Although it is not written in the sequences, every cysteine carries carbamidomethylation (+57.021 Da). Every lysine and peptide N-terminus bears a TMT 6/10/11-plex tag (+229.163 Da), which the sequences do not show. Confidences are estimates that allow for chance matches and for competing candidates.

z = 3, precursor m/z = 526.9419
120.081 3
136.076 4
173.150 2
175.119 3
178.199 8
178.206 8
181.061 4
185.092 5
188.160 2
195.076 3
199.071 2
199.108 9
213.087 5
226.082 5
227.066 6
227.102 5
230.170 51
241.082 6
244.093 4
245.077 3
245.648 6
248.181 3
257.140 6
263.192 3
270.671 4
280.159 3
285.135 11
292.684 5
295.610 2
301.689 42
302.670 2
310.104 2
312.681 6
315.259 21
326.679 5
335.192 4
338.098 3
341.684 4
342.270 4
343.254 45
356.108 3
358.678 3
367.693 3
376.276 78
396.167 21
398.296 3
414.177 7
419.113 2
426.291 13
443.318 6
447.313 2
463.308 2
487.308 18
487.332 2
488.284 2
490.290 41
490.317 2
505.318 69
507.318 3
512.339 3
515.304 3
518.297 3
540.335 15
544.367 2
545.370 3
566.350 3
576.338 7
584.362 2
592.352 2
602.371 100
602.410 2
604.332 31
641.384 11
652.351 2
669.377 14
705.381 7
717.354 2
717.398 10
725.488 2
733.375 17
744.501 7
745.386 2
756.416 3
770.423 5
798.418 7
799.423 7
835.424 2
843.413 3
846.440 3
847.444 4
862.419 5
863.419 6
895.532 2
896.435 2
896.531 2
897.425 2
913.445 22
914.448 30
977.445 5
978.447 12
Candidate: IM[+15.9949]NEEDPEK, almost certain, 99%
PTMs: oxidation on M2 | Elemental formula: C61[13C]8H113N13[15N]2O24S | Calculated mass: 1577.8013 Da | Share of listed intensity explained: 70% | Cleavages seen: 8 of 8 | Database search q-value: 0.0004 | Observed mass: 1577.804 Da
Explained peaks: 185.092 -> DP-CO internal, 199.108 -> PE-CO internal, 213.087 -> DP internal, 226.082 -> NE-H2O internal, 227.066 -> ED-H2O internal, 227.102 -> PE internal, 230.170 -> whole tag, 244.093 -> NE internal, 245.077 -> ED internal, 292.684 -> y3-H2O(2+), 301.689 -> y3(2+), 315.259 -> a1, 343.254 -> b1, 376.276 -> y1, 426.291 -> b2-CH4SO, 487.308 -> y2-H2O, 490.290 -> b2, 505.318 -> y2, 540.335 -> b3-CH4SO, 576.338 -> a3, 584.362 -> y3-H2O, 602.371 -> y3, 604.332 -> b3, 669.377 -> b4-CH4SO, 705.381 -> a4, 717.398 -> y4, 733.375 -> b4, 798.418 -> b5-CH4SO, 799.423 -> b5-CH4SO+i, 846.440 -> y5, 847.444 -> y5+i, 862.419 -> b5, 863.419 -> b5+i, 913.445 -> b6-CH4SO, 977.445 -> b6

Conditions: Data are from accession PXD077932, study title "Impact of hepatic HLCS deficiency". The biological material was derived from Mus musculus. Proteins were proteolysed with trypsin. Precursors were fragmented using HCD; instrument: Orbitrap Fusion Lumos.